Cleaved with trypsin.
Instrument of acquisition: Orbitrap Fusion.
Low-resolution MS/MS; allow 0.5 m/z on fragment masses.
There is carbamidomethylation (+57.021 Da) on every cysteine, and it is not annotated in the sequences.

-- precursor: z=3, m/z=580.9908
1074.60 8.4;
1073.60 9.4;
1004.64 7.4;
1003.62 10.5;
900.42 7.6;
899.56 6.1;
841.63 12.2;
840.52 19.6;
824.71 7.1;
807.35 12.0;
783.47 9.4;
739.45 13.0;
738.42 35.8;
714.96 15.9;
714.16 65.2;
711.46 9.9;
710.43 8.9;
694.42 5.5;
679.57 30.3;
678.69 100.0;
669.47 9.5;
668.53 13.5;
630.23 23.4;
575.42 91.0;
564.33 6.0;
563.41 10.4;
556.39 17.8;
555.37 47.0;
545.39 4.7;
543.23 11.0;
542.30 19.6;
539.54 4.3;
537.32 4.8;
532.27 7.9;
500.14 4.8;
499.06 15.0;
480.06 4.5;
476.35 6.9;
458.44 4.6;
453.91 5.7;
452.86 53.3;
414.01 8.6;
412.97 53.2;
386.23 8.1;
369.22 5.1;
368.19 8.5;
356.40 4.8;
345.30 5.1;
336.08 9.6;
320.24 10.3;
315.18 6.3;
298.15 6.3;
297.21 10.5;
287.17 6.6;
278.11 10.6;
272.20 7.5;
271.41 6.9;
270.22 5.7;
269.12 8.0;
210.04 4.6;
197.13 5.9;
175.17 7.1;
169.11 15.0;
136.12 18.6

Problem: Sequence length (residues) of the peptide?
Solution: Its length is 15 residues.

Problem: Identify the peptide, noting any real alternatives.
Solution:
  QWAPVYGDLPLGLRR - 99%

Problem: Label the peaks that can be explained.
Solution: Y immonium = 136.12, y_1 = 175.17, a_2 = 287.17, b_2-H2O = 297.21, b_2 = 315.18, y_6 2+ = 356.40, b_3-H2O = 368.19, b_3 = 386.23, y_7 2+ = 412.97, y_12 3+ = 452.86, y_9 2+ = 499.06, b_10-H2O 2+ = 555.37, prec-H2O 3+ = 575.42, y_11 2+ = 630.23, y_12 2+ = 678.69, y_6-NH3 = 694.42, y_6 = 711.46, y_13 2+ = 714.16, y_14 2+ = 807.35, y_7 = 824.71, b_8-NH3 = 900.42